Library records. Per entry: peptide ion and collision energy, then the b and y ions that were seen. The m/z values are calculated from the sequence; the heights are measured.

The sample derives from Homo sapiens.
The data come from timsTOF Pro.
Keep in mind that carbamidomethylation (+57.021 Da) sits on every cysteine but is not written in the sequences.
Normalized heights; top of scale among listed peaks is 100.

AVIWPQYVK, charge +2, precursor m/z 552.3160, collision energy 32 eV
409.245	40	y3+
470.276	46	b4+
537.303	39	y4+
634.356	100	y5+
820.435	75	y6+
933.519	35	y7+

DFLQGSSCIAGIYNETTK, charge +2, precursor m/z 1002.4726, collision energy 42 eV
248.160	27	y2+
263.103	43	b2+
349.208	30	y3+
376.187	92	b3+
755.357	100	y6+
868.441	93	y7+
925.463	52	y8+
996.500	62	y9+
1079.483	20	b10+
1356.646	12	y12+
1500.700	16	y14+

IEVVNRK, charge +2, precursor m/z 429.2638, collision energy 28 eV
243.134	79	b2+
303.214	80	y2+
417.257	81	y3+
516.325	100	y4+
615.394	97	y5+
744.436	80	y6+

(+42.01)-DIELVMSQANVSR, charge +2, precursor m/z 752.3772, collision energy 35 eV
513.255	100	b4+
612.324	73	b5+
761.390	82	y7+
892.431	55	y8+
991.499	8	y9+
1104.583	8	y10+
1233.626	71	y11+

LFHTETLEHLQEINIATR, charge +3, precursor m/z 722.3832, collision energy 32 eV
398.219	95	b3+
460.288	46	y4+
529.304	68	y9++
554.775	49	b9++
574.331	29	y5+
597.833	100	y10++
611.317	56	b10++
628.309	67	b5+
662.354	58	y11++
687.415	52	y6+
729.357	46	b6+
739.867	76	b12++
769.420	41	y13++
816.457	54	y7+
833.942	58	y14++
853.431	49	b14++
884.465	51	y15++
944.516	37	y8+
945.491	12	b16++
952.995	51	y16++
971.483	17	b8+
1057.600	34	y9+
1108.542	15	b9+
1194.659	31	y10+

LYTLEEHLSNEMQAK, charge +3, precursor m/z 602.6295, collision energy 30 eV
277.155	36	b2+
477.249	64	y4+
606.292	28	y5+
620.329	28	b5+
720.334	57	y6+
730.840	94	b12++
749.372	92	b6+
765.367	67	y13++
807.367	49	y7+
830.388	33	b14++
920.451	100	y8+
1057.510	22	y9+
1186.552	39	y10+

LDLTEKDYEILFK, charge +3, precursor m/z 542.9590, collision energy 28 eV
294.181	52	y2+
325.200	5	y5++
342.202	13	b3+
407.265	74	y3+
464.245	36	y7++
520.349	47	y4+
528.292	100	y8++
592.814	46	y9++
643.337	49	y10++
649.392	40	y5+
699.879	56	y11++
700.388	77	b6+
757.393	33	y12++
812.455	28	y6+
815.415	36	b7+
927.482	54	y7+
1055.577	32	y8+
1285.667	24	y10+

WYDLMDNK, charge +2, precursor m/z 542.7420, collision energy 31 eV
261.156	92	y2+
350.150	91	b2+
376.183	100	y3+
507.223	68	y4+
620.307	66	y5+
735.334	39	y6+
898.398	91	y7+

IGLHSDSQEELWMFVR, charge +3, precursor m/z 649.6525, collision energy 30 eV
419.706	64	b8++
421.256	44	y3+
426.233	67	y6++
552.296	55	y4+
555.276	69	y8++
605.291	49	b11++
710.347	33	b7+
738.376	100	y5+
838.405	43	b8+
851.460	23	y6+
967.448	38	b9+
980.502	44	y7+
1096.491	29	b10+
1209.575	36	b11+

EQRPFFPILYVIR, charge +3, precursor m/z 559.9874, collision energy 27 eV
387.271	52	y3+
414.210	69	b3+
437.281	46	y7++
510.816	61	y8++
550.335	70	y4+
564.814	22	b9++
658.331	45	b5+
663.419	100	y5+
776.503	35	y6+
805.399	58	b6+
873.556	26	y7+
1015.536	16	b8+